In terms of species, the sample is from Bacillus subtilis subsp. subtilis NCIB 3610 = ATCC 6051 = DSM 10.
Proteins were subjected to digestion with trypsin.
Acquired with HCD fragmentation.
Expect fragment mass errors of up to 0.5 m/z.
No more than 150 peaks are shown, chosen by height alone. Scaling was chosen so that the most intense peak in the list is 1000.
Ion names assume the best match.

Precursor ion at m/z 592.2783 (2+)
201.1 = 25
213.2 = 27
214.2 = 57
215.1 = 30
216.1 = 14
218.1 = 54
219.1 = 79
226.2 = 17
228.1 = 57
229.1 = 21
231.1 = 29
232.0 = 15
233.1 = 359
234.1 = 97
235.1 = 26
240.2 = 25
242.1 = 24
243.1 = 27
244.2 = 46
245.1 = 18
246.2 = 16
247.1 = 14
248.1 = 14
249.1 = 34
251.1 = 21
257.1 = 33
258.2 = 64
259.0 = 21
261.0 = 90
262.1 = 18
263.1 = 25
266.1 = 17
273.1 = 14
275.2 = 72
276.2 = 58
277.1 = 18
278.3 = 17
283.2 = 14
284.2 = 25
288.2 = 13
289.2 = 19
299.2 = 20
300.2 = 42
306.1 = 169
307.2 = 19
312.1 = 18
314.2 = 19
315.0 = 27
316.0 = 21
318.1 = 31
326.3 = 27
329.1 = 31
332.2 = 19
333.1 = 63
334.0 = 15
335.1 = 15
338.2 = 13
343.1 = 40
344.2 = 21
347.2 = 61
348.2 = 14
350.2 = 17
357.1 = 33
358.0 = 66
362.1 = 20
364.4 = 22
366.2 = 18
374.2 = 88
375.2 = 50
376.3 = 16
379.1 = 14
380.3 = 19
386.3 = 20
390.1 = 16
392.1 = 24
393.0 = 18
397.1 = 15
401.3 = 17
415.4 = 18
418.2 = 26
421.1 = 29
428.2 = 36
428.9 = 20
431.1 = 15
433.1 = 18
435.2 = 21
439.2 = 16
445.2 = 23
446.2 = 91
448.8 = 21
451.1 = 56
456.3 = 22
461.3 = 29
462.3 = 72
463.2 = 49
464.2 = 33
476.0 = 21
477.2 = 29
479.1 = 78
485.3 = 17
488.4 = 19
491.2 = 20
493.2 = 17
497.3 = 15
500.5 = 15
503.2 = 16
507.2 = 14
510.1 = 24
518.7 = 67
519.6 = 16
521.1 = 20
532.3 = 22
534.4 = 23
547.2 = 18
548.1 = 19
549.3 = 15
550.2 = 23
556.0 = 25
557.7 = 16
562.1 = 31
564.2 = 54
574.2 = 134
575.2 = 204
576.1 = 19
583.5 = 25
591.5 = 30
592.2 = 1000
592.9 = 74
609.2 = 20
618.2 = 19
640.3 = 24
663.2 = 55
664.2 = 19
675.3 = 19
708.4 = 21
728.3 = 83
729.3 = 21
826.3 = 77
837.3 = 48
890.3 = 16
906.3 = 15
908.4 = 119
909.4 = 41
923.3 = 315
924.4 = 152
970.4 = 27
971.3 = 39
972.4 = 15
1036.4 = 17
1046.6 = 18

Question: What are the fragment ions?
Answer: 306.1 [y2 +MR], 421.1 [y3 +D], 550.2 [y4 +E], 663.2 [y5 +I], 826.3 [y6 +Y], 923.3 [y7 +P], 462.3 [y7^2+], 1036.4 [y8 +L], 518.7 [y8^2+], 261.0 [b2 +M(ox)L], 358.0 [b3 +P], 521.1 [b4 +Y], 243.1 [b2-H2O], 233.1 [a2], 664.2 [y5 isotope], 924.4 [y7 isotope]

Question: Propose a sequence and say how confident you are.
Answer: M(ox)LPYIEDMR, probability 99%

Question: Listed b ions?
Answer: b2, b3 and b4.

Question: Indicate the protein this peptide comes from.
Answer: 2-C-methyl-D-erythritol 2,4-cyclodiphosphate synthase (ispF, Q06756), residues 106 to 114.

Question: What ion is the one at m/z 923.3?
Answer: The signal at m/z 923.3 is annotated y7: the last 7 residues (PYIEDMR), charge 1+.

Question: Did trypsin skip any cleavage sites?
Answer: Missed sites: 0.